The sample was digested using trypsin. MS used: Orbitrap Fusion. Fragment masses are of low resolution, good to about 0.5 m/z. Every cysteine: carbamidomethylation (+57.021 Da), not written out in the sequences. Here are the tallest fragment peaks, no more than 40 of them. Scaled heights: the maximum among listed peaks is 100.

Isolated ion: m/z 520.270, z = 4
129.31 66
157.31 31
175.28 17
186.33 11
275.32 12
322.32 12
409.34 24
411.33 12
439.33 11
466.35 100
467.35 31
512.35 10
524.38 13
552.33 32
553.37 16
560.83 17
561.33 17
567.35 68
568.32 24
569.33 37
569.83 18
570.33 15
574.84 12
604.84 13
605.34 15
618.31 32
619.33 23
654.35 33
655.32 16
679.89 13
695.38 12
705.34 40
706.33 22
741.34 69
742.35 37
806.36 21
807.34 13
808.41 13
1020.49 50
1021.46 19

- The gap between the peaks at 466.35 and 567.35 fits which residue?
  The residue mass of threonine (T) is 101.05, which matches the gap of 101.00.

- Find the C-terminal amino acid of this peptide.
  Residue: arginine (R).

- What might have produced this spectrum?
  KYFIKDEVNVTSSTGSFR, near certain, 99%

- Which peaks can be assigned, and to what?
  y1-H2O at 157.31, y1 at 175.28, y2 at 322.32, y3 at 409.34, a3 at 411.33, b3 at 439.33, y4 at 466.35, y4 isotope at 467.35, b8²⁺ at 512.35, a4 at 524.38, b4 at 552.33, y5 at 567.35, y5 isotope at 568.32, b9²⁺ at 569.33, y6 at 654.35, y6 isotope at 655.32, y7 at 741.34, y7 isotope at 742.35

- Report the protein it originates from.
  Carbohydrate-selective porin OprB (Tery_4466, Q10WC1), residues 330 to 347.